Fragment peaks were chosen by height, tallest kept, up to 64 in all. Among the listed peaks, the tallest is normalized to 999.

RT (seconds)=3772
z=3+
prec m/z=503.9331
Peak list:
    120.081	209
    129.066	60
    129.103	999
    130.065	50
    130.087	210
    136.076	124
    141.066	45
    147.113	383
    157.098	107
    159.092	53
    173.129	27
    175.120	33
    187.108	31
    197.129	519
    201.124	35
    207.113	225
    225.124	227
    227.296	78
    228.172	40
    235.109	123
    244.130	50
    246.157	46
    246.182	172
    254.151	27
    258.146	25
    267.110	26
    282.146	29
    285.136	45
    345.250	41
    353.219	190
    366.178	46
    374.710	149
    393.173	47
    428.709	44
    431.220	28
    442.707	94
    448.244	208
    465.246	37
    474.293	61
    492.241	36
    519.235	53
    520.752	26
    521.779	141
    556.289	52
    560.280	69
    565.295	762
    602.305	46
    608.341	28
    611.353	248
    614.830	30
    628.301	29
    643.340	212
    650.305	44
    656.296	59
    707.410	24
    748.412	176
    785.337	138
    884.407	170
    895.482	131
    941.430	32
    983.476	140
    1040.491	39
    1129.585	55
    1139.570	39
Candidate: (-18.01)-ELGVSFFHHEVVK
How sure: 70%
Identified fragments:
  147.113 y1
  246.182 y2
  345.250 y3
  173.129 y3²⁺
  474.293 y4
  611.353 y5
  748.412 y6
  374.710 y6²⁺
  895.482 y7
  448.244 y7²⁺
  521.779 y8²⁺
  1129.585 y9
  565.295 y9²⁺
  614.830 y10²⁺
  643.340 y11²⁺
  225.124 b2
  282.146 b3
  129.103 y1-H2O
  130.087 y1-NH3
  228.172 y2-H2O
  556.289 y9-H2O²⁺
  207.113 b2-H2O
  197.129 a2
  254.151 a3
  157.098 int GV
  187.108 int VS
  235.109 int SF
  244.130 int GVS
  267.110 int HE
  285.136 int FH
  366.178 int HEV
  465.246 int HEVV
  519.235 int SFFH
  120.081 imm F

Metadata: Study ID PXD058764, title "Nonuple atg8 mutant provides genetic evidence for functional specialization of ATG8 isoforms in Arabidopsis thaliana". In terms of species, the sample is from Arabidopsis thaliana. Sample conditions: strain: Col-0; material: seedlings, 7-day-old; extract: streptavidin pull-down of biotinylated proteins, on-bead trypsin digest. Protein digestion was performed with trypsin. The instrument in this experiment was Orbitrap Exploris 480; ions were fragmented by HCD.